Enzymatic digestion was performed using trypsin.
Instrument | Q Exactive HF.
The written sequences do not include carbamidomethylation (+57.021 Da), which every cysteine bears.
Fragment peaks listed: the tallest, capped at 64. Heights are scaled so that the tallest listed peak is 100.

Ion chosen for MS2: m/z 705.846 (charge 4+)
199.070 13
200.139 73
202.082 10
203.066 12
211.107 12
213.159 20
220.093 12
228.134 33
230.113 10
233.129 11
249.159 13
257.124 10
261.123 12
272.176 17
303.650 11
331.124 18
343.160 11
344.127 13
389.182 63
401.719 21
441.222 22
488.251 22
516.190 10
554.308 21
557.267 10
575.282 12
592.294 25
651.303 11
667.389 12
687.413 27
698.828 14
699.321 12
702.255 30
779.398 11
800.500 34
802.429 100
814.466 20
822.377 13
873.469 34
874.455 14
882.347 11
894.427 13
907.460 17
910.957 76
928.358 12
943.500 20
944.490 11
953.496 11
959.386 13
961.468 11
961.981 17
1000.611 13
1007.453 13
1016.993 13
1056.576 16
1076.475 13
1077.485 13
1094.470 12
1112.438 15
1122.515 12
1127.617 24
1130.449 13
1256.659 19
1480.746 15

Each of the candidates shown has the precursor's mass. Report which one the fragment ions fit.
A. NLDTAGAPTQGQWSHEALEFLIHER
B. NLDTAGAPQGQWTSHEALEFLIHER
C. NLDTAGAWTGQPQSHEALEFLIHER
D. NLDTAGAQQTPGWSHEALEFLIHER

Candidate D: NLDTAGAQQTPGWSHEALEFLIHER. Series b and y, matched ions: 12 for A, 12 for B, 12 for C and 15 for D.

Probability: 99%
Peaks accounted for:
y15 2+	910.957
a2	200.139
b2	228.134
y9	1127.617
y3	441.222
y4	554.308
y6	814.466
y7	943.500
y10	1256.659
y8	1056.576
y12	1480.746
b20 2+	1077.485
y17-NH3 2+	1016.993
y5	667.389
b2-NH3	211.107
y14 3+	575.282
y16 2+	961.468
b3	343.160
internal-GAQ	257.124
internal-TAG	230.113
Likely co-fragmented peptide: WGDPMDPETTLAPLSSAEAK/3 at m/z 706.00, with y6 592.294, b6 702.255, y8 802.429, y9 873.469, b10 1130.449